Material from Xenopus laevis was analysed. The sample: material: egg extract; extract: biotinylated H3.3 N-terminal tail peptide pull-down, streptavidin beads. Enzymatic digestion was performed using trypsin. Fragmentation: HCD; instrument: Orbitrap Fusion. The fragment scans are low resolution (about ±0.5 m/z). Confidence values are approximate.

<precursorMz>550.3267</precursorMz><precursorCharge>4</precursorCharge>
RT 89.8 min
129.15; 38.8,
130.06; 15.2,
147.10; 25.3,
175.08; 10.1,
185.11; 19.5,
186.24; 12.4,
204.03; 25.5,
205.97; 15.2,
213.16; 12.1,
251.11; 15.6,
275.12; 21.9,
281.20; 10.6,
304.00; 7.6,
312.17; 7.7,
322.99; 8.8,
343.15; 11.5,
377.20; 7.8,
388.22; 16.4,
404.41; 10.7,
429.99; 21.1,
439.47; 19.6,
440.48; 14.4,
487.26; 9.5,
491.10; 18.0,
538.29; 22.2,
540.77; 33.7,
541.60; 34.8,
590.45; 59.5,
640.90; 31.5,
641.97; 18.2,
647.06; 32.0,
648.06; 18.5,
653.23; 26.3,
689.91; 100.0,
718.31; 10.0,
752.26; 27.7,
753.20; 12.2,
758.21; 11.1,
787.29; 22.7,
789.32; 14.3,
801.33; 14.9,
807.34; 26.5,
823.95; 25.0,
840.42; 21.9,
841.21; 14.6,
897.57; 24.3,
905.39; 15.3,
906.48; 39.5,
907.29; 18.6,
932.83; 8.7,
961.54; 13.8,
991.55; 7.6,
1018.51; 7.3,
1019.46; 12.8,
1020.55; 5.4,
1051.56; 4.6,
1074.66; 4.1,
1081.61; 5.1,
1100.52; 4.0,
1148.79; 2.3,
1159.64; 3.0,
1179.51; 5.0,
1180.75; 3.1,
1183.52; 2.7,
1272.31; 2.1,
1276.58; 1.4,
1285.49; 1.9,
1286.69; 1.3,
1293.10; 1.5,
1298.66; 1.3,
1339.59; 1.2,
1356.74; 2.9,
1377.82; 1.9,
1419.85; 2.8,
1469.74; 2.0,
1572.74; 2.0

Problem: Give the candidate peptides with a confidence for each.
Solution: MFLRGDSVIVVLRNPLLAGK [confident, 99%]

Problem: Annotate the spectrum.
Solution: y1-H2O 129.15, y1 147.10, y2 204.03, a2 or y5++ 251.11, y3 275.12, y4 388.22, b7++ 404.41, y10++ 540.77, y11++ 590.45, y18+++ 640.90, y12++ 647.06, y19+++ 689.91, b7-H2O 789.32, b14++ 801.33, b7 807.34, b15-H2O++ 840.42, b8 or b16++ 906.48, a9 991.55, b9 1019.46, b9 M+1 1020.55, b10-H2O 1100.52

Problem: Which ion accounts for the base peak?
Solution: m/z: 689.91 | Ion: y19+++ | Description: the last 19 residues (FLRGDSVIVVLRNPLLAGK), charge 3+